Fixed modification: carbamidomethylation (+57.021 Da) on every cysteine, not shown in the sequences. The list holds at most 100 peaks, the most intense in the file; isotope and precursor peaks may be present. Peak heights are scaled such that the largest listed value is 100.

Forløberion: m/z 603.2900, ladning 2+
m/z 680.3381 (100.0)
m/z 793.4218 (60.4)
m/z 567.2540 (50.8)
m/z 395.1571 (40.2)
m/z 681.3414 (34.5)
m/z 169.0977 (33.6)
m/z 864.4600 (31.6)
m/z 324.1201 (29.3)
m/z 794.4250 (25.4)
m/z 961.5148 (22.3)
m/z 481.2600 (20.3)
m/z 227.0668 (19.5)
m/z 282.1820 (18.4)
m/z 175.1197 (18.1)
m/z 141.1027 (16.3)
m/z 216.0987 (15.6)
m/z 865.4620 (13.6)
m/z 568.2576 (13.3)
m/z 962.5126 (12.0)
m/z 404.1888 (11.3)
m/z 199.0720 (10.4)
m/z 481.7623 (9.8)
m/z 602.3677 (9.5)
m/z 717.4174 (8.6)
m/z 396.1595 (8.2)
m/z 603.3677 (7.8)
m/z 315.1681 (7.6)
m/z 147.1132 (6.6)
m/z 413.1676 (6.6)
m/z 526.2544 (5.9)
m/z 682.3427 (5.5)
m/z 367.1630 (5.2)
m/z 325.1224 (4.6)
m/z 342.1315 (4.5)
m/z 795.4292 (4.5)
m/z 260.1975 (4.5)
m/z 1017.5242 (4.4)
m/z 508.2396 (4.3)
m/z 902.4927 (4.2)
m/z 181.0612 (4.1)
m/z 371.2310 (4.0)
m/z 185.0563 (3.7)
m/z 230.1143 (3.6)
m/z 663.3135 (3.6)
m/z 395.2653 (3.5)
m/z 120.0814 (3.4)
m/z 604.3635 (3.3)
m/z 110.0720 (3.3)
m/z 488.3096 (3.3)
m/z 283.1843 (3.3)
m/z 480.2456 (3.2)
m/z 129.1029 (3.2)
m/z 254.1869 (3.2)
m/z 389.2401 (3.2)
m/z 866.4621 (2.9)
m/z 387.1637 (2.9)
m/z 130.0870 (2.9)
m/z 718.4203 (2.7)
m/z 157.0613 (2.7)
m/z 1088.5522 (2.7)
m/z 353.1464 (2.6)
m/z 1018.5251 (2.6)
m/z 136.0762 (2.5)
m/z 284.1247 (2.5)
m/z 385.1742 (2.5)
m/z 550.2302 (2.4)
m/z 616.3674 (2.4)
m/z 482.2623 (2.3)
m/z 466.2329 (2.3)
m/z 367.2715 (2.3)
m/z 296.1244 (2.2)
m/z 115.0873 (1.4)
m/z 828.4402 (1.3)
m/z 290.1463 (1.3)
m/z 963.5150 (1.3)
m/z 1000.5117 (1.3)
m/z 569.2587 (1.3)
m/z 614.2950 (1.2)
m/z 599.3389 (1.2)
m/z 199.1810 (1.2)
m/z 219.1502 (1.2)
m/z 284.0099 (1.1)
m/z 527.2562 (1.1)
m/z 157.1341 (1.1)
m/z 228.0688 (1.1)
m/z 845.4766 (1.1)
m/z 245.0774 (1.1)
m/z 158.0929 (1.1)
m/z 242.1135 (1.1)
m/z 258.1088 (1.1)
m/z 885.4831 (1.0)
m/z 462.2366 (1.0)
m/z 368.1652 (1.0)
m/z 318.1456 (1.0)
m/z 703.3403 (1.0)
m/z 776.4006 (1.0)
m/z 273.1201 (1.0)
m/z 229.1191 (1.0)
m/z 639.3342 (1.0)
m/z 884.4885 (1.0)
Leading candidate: (ac)-SDPAILYNDR
Chance of being right: 0.90
Close rivals: none
Modifications: acetylation on the N-terminus | Chemical formula: C52H80N14O19 | Calculated monoisotopic mass: 1204.5724 Da | Share of listed intensity explained: 79% | From protein: Dual specificity calcium/calmodulin-dependent 3',5'-cyclic nucleotide phosphodiesterase 1C (PDE1C, Q14123) | Stretches of unproven order: S1-D2
Fragment annotation: Imm-Y = 136.08; int PA-28 = 141.10; y_1-17 = 158.09; int PA = 169.10; y_1 = 175.12; b_2-18 = 227.07; b_2-18 M+1 = 228.07; b_2 = 245.08; y_2-17 = 273.12; int PAI = 282.18; int PAI M+1 = 283.18; int DPA = 284.12; y_2 = 290.15; b_3-18 = 324.12; b_3-18 M+1 = 325.12; b_3 = 342.13; a_4 = 385.17; y_3-17 = 387.16; b_4-18 = 395.16; int PAIL = 395.27; b_4-18 M+1 = 396.16; y_3 = 404.19; b_4 = 413.17; y_8^2+ = 481.26; y_8^2+ M+1 = 481.76; y_8^2+ M+2 = 482.26; b_5-18 = 508.24; b_5 = 526.25; b_5 M+1 = 527.26; y_4-17 = 550.23; y_4 = 567.25; y_4 M+1 = 568.26; y_4 M+2 = 569.26; b_6 = 639.33; y_5-17 = 663.31; y_5 = 680.34; y_5 M+1 = 681.34; y_5 M+2 = 682.34; y_6-17 = 776.40; y_6 = 793.42; y_6 M+1 = 794.43; y_6 M+2 = 795.43; y_7 = 864.46; y_7 M+1 = 865.46; y_7 M+2 = 866.46; y_8 = 961.51; y_8 M+1 = 962.51; y_8 M+2 = 963.52

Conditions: The sample is from Homo sapiens. Proteolysis: trypsin. The method of fragmentation was HCD.